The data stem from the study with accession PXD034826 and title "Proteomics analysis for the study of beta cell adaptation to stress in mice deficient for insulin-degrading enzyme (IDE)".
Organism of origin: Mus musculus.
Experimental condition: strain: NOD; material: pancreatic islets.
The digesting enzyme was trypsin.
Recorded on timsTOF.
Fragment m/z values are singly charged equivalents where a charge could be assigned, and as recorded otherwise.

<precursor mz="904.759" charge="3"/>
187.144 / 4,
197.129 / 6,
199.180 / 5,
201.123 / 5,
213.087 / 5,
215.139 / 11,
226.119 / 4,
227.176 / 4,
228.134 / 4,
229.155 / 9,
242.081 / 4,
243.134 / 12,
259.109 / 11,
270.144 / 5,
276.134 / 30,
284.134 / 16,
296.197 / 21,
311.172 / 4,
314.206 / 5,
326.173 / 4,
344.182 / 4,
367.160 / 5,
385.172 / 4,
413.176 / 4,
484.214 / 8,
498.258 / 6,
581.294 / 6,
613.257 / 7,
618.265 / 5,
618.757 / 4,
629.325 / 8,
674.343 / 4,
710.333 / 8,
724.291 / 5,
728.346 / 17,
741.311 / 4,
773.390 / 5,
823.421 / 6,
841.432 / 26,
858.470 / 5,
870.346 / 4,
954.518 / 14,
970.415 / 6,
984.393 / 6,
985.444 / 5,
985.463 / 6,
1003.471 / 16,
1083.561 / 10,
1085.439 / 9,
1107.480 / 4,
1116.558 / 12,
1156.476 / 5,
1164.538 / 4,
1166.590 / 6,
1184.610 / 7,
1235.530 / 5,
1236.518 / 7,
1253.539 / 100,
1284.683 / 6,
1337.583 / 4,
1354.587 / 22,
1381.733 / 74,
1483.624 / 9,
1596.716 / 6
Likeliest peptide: FQPGETLTEILETPATNEQEAEHQ
Match confidence: 0.99
Cleavages seen: 16 of 23
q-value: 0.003
Source protein: Ras GTPase-activating-like protein IQGAP1 (Iqgap1, Q9JKF1)
Position in protein: 1398-1421
Termini: one end was not made by the enzyme
Stretches of unproven order: F1-Q2, P3-L7, T8-E9, H23-Q24
Annotated peaks: {"y11": 1253.539, "b2": 276.134, "y12": 1354.587, "y2": 284.134, "b9": 1003.471, "b10": 1116.558, "internal EI": 243.134, "b2-NH3": 259.109, "internal TL": 215.139, "y9": 1085.439, "y13": 1483.624, "y4": 484.214, "y5": 613.257, "y11-NH3": 1236.518, "internal TL-H2O": 197.129, "y8": 984.393, "internal PGETL": 498.258, "b9-H2O": 985.463, "y14": 1596.716, "internal TPA": 270.144, "internal IL-CO": 199.180, "y10": 1156.476, "b7": 773.390, "y11-H2O^2": 618.265, "y11-H2O": 1235.530, "y6-NH3": 724.291, "internal PGET": 385.172, "y6": 741.311, "internal QP": 226.119, "y11-NH3^2": 618.757, "internal ETL": 344.182, "internal IL": 227.176, "y12-NH3": 1337.583, "y3": 413.176, "internal TL-CO": 187.144, "y7": 870.346, "internal ETL-H2O": 326.173}